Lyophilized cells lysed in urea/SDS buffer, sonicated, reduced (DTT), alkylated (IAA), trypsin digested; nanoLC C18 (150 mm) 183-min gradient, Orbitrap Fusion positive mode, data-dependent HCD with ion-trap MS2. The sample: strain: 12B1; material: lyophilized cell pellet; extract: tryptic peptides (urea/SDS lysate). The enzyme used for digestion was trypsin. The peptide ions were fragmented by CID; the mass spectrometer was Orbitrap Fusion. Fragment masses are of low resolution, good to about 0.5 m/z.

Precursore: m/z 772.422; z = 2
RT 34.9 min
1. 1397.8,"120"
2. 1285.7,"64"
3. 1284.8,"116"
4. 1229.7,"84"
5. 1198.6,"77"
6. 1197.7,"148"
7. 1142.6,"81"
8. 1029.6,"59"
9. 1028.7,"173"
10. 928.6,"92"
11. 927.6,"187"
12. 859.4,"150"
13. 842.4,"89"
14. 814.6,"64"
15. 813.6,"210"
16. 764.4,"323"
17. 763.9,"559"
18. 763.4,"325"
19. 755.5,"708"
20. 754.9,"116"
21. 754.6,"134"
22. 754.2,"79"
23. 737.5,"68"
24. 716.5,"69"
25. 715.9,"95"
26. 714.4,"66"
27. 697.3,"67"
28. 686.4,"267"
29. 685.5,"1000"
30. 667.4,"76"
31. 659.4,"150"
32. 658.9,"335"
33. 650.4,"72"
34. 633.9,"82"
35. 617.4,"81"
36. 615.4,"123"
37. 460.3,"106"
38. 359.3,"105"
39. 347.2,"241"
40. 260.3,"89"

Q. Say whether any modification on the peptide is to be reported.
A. Modifications to report: none.

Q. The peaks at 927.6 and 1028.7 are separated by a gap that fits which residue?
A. The residue matching the gap of 101.1 is threonine (T), residue mass 101.0.

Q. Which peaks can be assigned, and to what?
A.
y2 +IK 260.3
y3 +S 347.2
y4 +L 460.3
y6 +PQ 685.5
y7 +K 813.6
y8 +N 927.6
y9 +T 1028.7
y10 +N 1142.6
y11 +S 1229.7
y11 2+ 615.4
y12 2+ +S 658.9
y13 2+ +N 715.9
b6 617.4
b8 +NK 859.4
b11 +PQL 1197.7
b12 +S 1284.8
b13 +I 1397.8
y6-H2O 667.4
b7-NH3 714.4
b8-NH3 842.4
parent-H2O 2+ 763.9
y6 iso1 686.4
y7 iso1 814.6
y8 iso1 928.6
y9 iso1 1029.6
b11 iso1 1198.6
b12 iso1 1285.7

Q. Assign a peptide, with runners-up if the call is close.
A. LNSSNTNKPQLSIK, 99%